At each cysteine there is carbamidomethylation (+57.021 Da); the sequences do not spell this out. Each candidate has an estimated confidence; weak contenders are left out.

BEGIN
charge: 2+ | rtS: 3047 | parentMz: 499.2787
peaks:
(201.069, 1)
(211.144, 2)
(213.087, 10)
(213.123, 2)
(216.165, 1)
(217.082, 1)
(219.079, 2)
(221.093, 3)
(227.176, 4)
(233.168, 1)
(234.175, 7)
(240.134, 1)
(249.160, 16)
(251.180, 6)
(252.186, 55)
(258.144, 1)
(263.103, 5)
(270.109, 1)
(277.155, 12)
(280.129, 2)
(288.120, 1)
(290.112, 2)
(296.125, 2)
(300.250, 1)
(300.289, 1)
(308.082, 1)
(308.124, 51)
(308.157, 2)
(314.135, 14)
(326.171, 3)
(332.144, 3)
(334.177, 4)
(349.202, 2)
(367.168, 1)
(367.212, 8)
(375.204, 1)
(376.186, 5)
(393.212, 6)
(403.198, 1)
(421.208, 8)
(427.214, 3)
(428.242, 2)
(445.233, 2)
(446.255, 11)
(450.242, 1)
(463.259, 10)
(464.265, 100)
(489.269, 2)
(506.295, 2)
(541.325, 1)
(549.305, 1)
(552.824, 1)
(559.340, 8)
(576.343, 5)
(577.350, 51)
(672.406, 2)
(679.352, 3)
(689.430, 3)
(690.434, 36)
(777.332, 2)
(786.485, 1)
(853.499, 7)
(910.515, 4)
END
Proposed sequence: SGYLLPDTK(+4) (99%)
Modified residues: a SILAC label on K9 | Elemental formula: C45H68[2H]4N10O15 | Error: -0.1 ppm | Bonds covered: 7 of 8 | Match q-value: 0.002 | Organism: Homo sapiens | Neutral mass: 996.543 Da | Residues whose order the peaks leave open: T8-K9
Peak annotations:
* 464.265 = y4
* 252.186 = y2
* 577.350 = y5
* 308.124 = b3
* 690.434 = y6
* 249.160 = YL-CO internal
* 314.135 = PDT internal
* 277.155 = YL internal
* 446.255 = y4-H2O
* 213.087 = PD internal
* 367.212 = y3
* 421.208 = b4
* 559.340 = y5-H2O
* 234.175 = y2-H2O
* 853.499 = y7
* 393.212 = a4
* 334.177 = GYL internal
* 910.515 = y8
* 227.176 = LL internal
* 326.171 = LPD internal
* 221.093 = GY internal
* 290.112 = b3-H2O
* 296.125 = PDT-H2O internal
* 211.144 = LP internal
* 349.202 = y3-H2O
* 280.129 = a3
* 403.198 = b4-H2O
* 217.082 = DT internal

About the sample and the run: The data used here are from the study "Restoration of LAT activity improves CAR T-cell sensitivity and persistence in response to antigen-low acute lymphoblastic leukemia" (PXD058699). The sample material stems from Homo sapiens. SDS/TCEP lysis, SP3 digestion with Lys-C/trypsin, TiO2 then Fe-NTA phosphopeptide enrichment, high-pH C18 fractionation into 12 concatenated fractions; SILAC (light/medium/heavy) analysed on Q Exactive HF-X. Digestion of the proteins employed trypsin. The measurements used Q Exactive HF-X as the mass spectrometer and HCD for fragmentation.